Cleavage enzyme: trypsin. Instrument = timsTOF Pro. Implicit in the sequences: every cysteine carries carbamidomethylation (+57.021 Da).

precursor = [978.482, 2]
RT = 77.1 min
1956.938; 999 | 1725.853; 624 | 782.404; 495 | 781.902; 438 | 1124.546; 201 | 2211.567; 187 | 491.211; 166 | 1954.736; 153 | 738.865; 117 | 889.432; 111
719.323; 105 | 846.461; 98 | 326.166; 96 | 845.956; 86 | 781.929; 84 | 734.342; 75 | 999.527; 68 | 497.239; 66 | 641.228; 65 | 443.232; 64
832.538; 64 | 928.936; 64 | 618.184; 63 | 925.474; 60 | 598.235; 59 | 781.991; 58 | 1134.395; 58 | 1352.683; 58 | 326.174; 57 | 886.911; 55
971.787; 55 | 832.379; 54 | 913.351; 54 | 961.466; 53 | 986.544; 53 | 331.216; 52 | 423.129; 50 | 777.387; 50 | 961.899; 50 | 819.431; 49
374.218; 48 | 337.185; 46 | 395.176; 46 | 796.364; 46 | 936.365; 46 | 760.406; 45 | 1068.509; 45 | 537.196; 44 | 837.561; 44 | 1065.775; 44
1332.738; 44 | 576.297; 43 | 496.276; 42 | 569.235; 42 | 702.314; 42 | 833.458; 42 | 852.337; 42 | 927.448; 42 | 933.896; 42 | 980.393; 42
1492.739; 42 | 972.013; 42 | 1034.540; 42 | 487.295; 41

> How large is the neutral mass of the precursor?
Take the m/z, subtract 1.00728, multiply what remains by 2, and you get 1954.949 Da.

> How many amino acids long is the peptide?
Number of residues: 18.

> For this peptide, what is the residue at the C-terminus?
R, that is, arginine.

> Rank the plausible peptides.
TEYPIDIGSGYCLGVVGR
Confidence: 99%

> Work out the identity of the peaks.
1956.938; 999 [n/a] | 1725.853; 624 [y16] | 782.404; 495 [y15^2 M+1] | 781.902; 438 [y15^2] | 1124.546; 201 [y11] | 2211.567; 187 [n/a] | 491.211; 166 [b4] | 1954.736; 153 [n/a] | 738.865; 117 [n/a] | 889.432; 111 [b8]
719.323; 105 [b6] | 846.461; 98 [n/a] | 326.166; 96 [n/a] | 845.956; 86 [n/a] | 781.929; 84 [n/a] | 734.342; 75 [n/a] | 999.527; 68 [n/a] | 497.239; 66 [n/a] | 641.228; 65 [n/a] | 443.232; 64 [n/a]
832.538; 64 [n/a] | 928.936; 64 [n/a] | 618.184; 63 [n/a] | 925.474; 60 [n/a] | 598.235; 59 [n/a] | 781.991; 58 [n/a] | 1134.395; 58 [n/a] | 1352.683; 58 [n/a] | 326.174; 57 [n/a] | 886.911; 55 [n/a]
971.787; 55 [n/a] | 832.379; 54 [n/a] | 913.351; 54 [n/a] | 961.466; 53 [n/a] | 986.544; 53 [n/a] | 331.216; 52 [n/a] | 423.129; 50 [n/a] | 777.387; 50 [n/a] | 961.899; 50 [n/a] | 819.431; 49 [n/a]
374.218; 48 [n/a] | 337.185; 46 [n/a] | 395.176; 46 [n/a] | 796.364; 46 [n/a] | 936.365; 46 [n/a] | 760.406; 45 [y7] | 1068.509; 45 [n/a] | 537.196; 44 [n/a] | 837.561; 44 [n/a] | 1065.775; 44 [n/a]
1332.738; 44 [n/a] | 576.297; 43 [n/a] | 496.276; 42 [int PIDIG] | 569.235; 42 [n/a] | 702.314; 42 [n/a] | 833.458; 42 [n/a] | 852.337; 42 [n/a] | 927.448; 42 [n/a] | 933.896; 42 [n/a] | 980.393; 42 [n/a]
1492.739; 42 [n/a] | 972.013; 42 [n/a] | 1034.540; 42 [n/a] | 487.295; 41 [y5]

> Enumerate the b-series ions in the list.
b4, b6 and b8.

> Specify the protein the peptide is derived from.
Aerolysin-like protein (LOC113096698, A0A6P6P9K2, Carassius auratus), residues 112 to 129.